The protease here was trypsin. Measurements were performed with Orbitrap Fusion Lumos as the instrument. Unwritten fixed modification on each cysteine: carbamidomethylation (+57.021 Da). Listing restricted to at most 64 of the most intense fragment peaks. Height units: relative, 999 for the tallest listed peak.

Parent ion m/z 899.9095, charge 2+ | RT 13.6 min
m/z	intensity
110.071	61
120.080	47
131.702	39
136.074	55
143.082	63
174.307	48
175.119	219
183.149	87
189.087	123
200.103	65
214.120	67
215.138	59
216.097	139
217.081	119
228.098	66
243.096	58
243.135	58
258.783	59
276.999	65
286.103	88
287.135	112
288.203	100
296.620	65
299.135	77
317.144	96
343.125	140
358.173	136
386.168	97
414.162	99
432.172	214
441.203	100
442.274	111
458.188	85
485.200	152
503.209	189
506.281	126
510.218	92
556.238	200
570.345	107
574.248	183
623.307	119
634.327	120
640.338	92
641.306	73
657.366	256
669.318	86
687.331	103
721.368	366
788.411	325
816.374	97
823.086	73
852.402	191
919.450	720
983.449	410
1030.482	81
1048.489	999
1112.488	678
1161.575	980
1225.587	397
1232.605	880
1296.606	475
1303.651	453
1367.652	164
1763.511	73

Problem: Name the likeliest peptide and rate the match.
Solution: DTSGAAALEMMSQAM[Oxidation]IR
Certainty: high, 99%

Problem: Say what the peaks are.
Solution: 143.082 int. AA; 175.119 y1+; 189.087 a2+; 200.103 int. QA; 214.120 int. AAA; 215.138 int. LE-CO; 216.097 int. SQ; 217.081 b2+; 243.135 int. LE; 286.103 b3-H2O+; 287.135 int. SQA; 288.203 y2+; 317.144 int. TSGA; 343.125 b4-H2O+; 414.162 b5-H2O+; 432.172 b5+; 442.274 y4-CH4SO+; 485.200 b6-H2O+; 503.209 b6+; 506.281 y4+; 556.238 b7-H2O+; 574.248 b7+; 634.327 y5+; 657.366 y6-CH4SO+; 669.318 b8-H2O+; 687.331 b8+; 721.368 y6+; 788.411 y7-CH4SO+; 816.374 b9+; 852.402 y7+; 919.450 y8-CH4SO+; 983.449 y8+; 1048.489 y9-CH4SO+; 1112.488 y9+; 1161.575 y10-CH4SO+; 1225.587 y10+; 1296.606 y11+; 1303.651 y12-CH4SO+; 1367.652 y12+

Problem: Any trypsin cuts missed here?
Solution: None present.

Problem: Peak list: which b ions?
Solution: b2, b5, b6, b7, b8 and b9.

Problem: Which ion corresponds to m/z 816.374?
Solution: Ion: b9+. m/z: 816.374. Corresponds to the first 9 residues (DTSGAAALE), charge 1+.